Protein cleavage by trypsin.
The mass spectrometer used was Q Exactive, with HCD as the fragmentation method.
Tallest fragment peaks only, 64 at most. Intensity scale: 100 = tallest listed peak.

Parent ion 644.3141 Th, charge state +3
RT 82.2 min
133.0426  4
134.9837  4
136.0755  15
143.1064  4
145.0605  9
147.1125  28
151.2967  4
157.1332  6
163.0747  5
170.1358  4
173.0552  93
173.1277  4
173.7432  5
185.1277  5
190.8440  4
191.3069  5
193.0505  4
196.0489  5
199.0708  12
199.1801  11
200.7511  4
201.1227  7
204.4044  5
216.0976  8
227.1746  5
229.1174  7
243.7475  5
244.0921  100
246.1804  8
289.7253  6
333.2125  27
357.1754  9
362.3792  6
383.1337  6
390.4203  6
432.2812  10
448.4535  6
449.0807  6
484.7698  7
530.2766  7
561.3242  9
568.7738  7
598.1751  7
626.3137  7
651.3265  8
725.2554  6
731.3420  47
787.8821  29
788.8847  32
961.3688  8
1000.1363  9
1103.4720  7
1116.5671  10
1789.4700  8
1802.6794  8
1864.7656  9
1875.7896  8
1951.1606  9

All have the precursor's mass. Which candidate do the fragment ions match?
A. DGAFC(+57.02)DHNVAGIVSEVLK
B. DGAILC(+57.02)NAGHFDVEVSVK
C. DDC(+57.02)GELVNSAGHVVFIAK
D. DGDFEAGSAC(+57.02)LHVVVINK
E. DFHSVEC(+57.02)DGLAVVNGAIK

DGAILC(+57.02)NAGHFDVEVSVK, candidate B. Totals of matched b and y ions: 3 for A, 13 for B, 1 for C, 2 for D and 1 for E.

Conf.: 99%
Peak assignments:
- 147.11: y1
- 246.18: y2
- 333.21: y3
- 432.28: y4
- 561.32: y5
- 530.28: y9^2
- 1116.57: y10
- 651.33: y12^2
- 731.34: y13^2
- 787.88: y14^2
- 173.06: b2
- 244.09: b3
- 357.18: b4
- 145.06: a2
- 216.10: a3
- 157.13: int AI-CO
- 185.13: int AI
- 199.18: int IL-CO
- 201.12: int VE-CO
- 227.17: int IL
- 229.12: int VE
- 133.04: C(cam) immonium